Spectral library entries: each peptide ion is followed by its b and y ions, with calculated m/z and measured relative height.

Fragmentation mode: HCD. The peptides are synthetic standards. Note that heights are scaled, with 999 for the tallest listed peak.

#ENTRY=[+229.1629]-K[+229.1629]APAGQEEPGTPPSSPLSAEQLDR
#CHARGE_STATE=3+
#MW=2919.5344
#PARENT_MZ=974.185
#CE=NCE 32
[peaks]
175.119 : 80 y1
290.146 : 10 y2
329.736 : 30 b2^2
403.230 : 10 y3
413.781 : 30 b4^2
442.292 : 20 b5^2
506.321 : 80 b6^2
514.772 : 20 y9^2
531.289 : 40 y4
558.288 : 10 y10^2
570.843 : 240 b7^2
587.428 : 70 b1
635.364 : 789 b8^2
650.331 : 70 y12^2
658.465 : 100 b2
660.331 : 20 y5
683.890 : 90 b9^2
698.857 : 999 y13^2
712.401 : 200 b10^2
731.368 : 30 y6
762.925 : 390 b11^2
811.451 : 10 b12^2
818.400 : 60 y7
826.418 : 100 y16^2
826.555 : 20 b4
883.577 : 20 b5
931.484 : 10 y8
947.010 : 10 b15^2
1011.635 : 40 b6
1028.537 : 140 y9
1115.569 : 50 y10
1140.678 : 60 b7
1202.601 : 60 y11
1269.720 : 200 b8
1299.654 : 150 y12
1373.719 : 10 b23^2
1396.707 : 350 y13
1423.795 : 20 b10
1524.842 : 100 b11
1554.776 : 20 y15
1651.829 : 80 y16

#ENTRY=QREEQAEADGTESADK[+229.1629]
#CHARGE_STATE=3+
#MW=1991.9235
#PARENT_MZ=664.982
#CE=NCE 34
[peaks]
281.674 : 40 y3^2
285.167 : 30 b2
325.190 : 20 y4^2
336.159 : 90 b5^2
371.678 : 90 b6^2
376.276 : 539 y1
389.711 : 20 y5^2
414.210 : 20 b3
436.199 : 160 b7^2
471.717 : 60 b8^2
491.303 : 869 y2
529.231 : 100 b9^2
543.252 : 70 b4
557.742 : 50 b10^2
562.340 : 629 y3
608.265 : 60 b11^2
649.372 : 999 y4
671.311 : 190 b5
742.348 : 180 b6
778.414 : 310 y5
871.390 : 290 b7
879.462 : 60 y6
936.484 : 70 y7
942.428 : 170 b8
1051.510 : 40 y8
1057.454 : 180 b9
1114.476 : 100 b10
1215.524 : 40 b11

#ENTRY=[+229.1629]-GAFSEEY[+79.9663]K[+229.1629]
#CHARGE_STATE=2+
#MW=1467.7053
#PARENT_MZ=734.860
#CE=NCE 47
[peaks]
287.192 : 819 b1
358.229 : 999 b2
376.276 : 410 y1
505.297 : 440 b3
592.329 : 350 b4
619.305 : 120 y2
721.372 : 300 b5
850.414 : 210 b6

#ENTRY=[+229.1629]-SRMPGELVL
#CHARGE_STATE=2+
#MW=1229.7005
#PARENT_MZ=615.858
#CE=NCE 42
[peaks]
132.102 : 50 y1
231.170 : 80 y2
317.202 : 20 b1
351.202 : 10 b4^2
444.234 : 999 b6^2
473.303 : 70 b2
500.776 : 200 b7^2
550.310 : 50 b8^2
604.344 : 20 b3
627.371 : 10 y6
758.418 : 30 b5
887.461 : 270 b6
1000.545 : 60 b7